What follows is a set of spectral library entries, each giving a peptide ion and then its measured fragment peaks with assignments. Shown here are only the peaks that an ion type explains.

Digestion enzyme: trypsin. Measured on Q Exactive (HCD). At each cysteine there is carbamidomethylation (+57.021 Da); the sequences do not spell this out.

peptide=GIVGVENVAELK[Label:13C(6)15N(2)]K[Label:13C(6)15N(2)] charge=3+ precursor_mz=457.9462
102.056 10 immonium E
137.117 36 y1-H2O
143.118 100 a2
155.128 17 y1
171.113 24 b2
256.167 3 VGV internal
291.237 9 y2
314.172 4 AEL internal
343.163 5 VEN internal
404.321 8 y3
523.312 2 y9++
533.366 5 y4
543.319 2 y10-NH3++
551.827 7 y10++
601.359 5 y11++
604.404 15 y5
703.467 4 y6
817.513 10 y7
946.553 14 y8
1102.641 3 y10
Match confidence: confident, 99%

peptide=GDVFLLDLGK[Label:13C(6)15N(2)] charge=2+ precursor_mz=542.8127
120.081 100 immonium F
212.149 28 y2
272.124 10 b3
325.233 10 y3
440.259 9 y4
553.342 12 y5
666.424 26 y6
813.492 11 y7
Match confidence: confident, 99%